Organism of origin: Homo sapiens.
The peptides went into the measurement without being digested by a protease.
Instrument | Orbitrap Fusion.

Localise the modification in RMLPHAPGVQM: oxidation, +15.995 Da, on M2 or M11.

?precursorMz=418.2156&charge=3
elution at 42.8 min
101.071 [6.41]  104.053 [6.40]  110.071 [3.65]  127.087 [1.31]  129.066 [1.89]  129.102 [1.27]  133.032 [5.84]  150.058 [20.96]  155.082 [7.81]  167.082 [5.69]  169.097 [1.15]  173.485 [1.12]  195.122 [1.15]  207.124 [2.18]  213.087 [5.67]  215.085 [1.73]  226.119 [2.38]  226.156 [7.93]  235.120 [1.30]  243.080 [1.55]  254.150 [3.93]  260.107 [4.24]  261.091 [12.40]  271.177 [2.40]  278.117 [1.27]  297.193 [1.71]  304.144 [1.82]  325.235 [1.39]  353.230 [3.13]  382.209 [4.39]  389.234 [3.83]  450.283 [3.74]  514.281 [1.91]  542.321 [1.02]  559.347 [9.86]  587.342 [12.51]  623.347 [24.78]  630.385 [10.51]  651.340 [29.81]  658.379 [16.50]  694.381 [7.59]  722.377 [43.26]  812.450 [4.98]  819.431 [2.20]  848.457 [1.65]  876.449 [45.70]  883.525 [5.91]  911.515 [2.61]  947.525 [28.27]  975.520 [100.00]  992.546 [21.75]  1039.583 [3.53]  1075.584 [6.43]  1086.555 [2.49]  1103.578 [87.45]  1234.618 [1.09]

What is seen for b8 at 876.449, b9 at 975.520 and b10 at 1103.578 fits M2 and does not fit M11. The site is M2, and the peptide is written RM[Oxidation]LPHAPGVQM.

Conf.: very high, 99%
Matched peaks: 150.058 [y1 +M] | 278.117 [y2 +Q] | 304.144 [b2 +RM[Oxidation]] | 514.281 [b4 +LP] | 651.340 [b5 +H] | 722.377 [b6 +A] | 819.431 [b7 +P] | 876.449 [b8 +G] | 975.520 [b9 +V] | 1103.578 [b10 +Q] | 260.107 [y2-18] | 261.091 [y2-17] | 353.230 [b3-64] | 450.283 [b4-64] | 587.342 [b5-64] | 658.379 [b6-64] | 812.450 [b8-64] | 911.515 [b9-64] | 1039.583 [b10-64] | 1086.555 [b10-17] | 389.234 [a3] | 623.347 [a5] | 694.381 [a6] | 848.457 [a8] | 947.525 [a9] | 1075.584 [a10] | 127.087 [internal PG-28] | 155.082 [internal PG] | 169.097 [internal AP] | 207.124 [internal PH-28] | 226.119 [internal APG] | 235.120 [internal PH] | 254.150 [internal PGV] | 382.209 [internal PGVQ] | 101.071 [imm Q] | 104.053 [imm M] | 110.071 [imm H]